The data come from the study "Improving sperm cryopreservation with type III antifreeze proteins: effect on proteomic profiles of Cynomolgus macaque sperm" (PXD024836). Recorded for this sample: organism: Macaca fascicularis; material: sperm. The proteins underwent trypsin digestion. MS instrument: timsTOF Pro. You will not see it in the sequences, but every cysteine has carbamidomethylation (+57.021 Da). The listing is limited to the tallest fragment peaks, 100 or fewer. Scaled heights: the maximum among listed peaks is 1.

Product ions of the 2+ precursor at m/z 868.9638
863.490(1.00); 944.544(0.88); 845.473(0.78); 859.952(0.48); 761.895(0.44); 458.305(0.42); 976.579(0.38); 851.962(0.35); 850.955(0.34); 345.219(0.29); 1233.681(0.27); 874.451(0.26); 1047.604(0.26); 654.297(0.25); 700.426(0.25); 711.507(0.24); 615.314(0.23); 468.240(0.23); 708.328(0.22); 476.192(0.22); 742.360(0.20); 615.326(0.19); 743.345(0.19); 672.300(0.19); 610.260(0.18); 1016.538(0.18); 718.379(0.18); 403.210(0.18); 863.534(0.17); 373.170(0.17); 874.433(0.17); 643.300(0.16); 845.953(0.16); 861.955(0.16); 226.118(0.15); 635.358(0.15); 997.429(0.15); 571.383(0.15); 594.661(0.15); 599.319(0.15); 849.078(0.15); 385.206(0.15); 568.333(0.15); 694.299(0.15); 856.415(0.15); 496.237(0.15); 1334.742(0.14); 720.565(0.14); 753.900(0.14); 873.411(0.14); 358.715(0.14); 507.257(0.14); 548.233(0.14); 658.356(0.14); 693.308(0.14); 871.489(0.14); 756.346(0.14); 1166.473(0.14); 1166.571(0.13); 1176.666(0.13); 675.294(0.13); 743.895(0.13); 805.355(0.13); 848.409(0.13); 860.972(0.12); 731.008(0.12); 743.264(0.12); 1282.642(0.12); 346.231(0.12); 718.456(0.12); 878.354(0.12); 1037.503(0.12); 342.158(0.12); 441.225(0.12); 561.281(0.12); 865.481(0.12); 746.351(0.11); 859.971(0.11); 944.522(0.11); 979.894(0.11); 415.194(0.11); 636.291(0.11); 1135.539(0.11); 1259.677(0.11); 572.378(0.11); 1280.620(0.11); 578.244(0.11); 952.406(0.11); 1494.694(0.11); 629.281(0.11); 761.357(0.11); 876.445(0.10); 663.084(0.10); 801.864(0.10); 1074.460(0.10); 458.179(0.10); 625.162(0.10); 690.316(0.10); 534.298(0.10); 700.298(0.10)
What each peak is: 345.219 (y3 +GLR) | 458.305 (y4 +L) | 571.383 (y5 +I) | 700.426 (y6 +E) | 863.490 (y7 +Y) | 976.579 (y8 +L) | 1047.604 (y9 +A) | 1176.666 (y10 +E) | 1233.681 (y11 +G) | 1334.742 (y12 +T) | 718.379 (y13++ +T) | 761.895 (y14++ +S) | 403.210 (b4) | 561.281 (b6 +TG) | 690.316 (b7 +E) | 761.357 (b8 +A) | 874.451 (b9 +L) | 1037.503 (b10 +Y) | 1166.571 (b11 +E) | 845.473 (y7-H2O) | 385.206 (b4-H2O) | 672.300 (b7-H2O) | 743.345 (b8-H2O) | 859.971 (precursor-H2O++)
Sequence: TLSTTGEALYEILGLR
Confidence: 99%
Mods: none
Formula: C77H129N19O26
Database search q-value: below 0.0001
Observed mass: 1735.913 Da